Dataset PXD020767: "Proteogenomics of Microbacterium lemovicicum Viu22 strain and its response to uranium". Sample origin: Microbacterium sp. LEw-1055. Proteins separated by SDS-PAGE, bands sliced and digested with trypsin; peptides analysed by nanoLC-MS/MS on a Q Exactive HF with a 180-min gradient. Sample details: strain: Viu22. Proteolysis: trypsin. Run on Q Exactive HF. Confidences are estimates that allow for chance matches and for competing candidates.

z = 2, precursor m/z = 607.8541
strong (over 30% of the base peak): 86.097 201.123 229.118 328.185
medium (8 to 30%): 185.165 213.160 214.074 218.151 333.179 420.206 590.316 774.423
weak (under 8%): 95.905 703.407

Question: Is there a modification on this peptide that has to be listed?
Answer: Modifications to report: none.

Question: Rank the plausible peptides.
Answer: DIVLALGISDAK
Probability: 0.99

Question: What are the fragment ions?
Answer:
| m/z | ion |
|---|---|
| 218.151 | y2 |
| 333.179 | y3 |
| 420.206 | y4 |
| 590.316 | y6 |
| 703.407 | y7 |
| 774.423 | y8 |
| 229.118 | b2 |
| 328.185 | b3 |
| 201.123 | a2 |
| 185.165 | int. IV-CO |
| 213.160 | int. IV |
| 86.097 | L/I immonium |

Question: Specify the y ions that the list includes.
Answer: y2, y3, y4, y6, y7 and y8.

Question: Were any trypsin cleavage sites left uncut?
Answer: Zero missed sites.

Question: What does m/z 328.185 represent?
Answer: m/z 328.185, ion b3, the first 3 residues (DIV), charge 1+.